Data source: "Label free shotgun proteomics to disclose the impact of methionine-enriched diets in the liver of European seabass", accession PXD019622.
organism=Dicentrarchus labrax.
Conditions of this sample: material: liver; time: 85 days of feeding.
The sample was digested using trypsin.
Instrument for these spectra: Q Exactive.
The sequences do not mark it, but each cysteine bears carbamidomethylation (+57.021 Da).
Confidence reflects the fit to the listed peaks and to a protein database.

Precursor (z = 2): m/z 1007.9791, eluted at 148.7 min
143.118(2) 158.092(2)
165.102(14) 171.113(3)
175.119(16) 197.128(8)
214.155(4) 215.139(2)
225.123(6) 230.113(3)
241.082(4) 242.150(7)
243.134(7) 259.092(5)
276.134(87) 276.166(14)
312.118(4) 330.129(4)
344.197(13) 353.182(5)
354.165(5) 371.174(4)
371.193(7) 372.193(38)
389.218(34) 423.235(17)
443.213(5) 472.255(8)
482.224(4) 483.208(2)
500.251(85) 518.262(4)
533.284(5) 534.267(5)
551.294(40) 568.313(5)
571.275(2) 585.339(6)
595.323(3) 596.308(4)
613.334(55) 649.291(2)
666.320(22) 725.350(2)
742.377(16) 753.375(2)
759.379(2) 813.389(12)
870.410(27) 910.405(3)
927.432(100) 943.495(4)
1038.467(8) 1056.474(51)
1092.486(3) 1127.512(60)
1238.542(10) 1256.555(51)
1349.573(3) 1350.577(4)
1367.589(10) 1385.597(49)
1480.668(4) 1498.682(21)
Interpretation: QLFQLEEAEGGFDQFTR
Assignment confidence: secure, 99%
Modifications: none
Calculated monoisotopic mass: 2013.9432 Da
Share of listed intensity explained: 90%
Protein's organism: Dicentrarchus labrax
Fragment ions: {"175.119": "y_1", "276.166": "y_2", "423.235": "y_3", "551.294": "y_4", "666.320": "y_5", "813.389": "y_6", "870.410": "y_7", "927.432": "y_8", "1056.474": "y_9", "1127.512": "y_10", "1256.555": "y_11", "1385.597": "y_12", "1498.682": "y_13", "242.150": "b_2", "389.218": "b_3", "158.092": "y_1-NH3", "533.284": "y_4-H2O", "534.267": "y_4-NH3", "649.291": "y_5-NH3", "910.405": "y_8-NH3", "1038.467": "y_9-H2O", "1238.542": "y_11-H2O", "1367.589": "y_12-H2O", "1480.668": "y_13-H2O", "225.123": "b_2-NH3", "372.193": "b_3-NH3", "500.251": "b_4-NH3", "613.334": "b_5-NH3", "742.377": "b_6-NH3", "214.155": "a_2", "215.139": "int. LE-CO", "241.082": "int. EE-H2O", "243.134": "int. LE", "259.092": "int. EE", "276.134": "int. FQ", "312.118": "int. EEA-H2O", "330.129": "int. EEA", "353.182": "int. QLE-H2O", "371.193": "int. QLE", "443.213": "int. LEEA", "518.262": "int. FQLE"}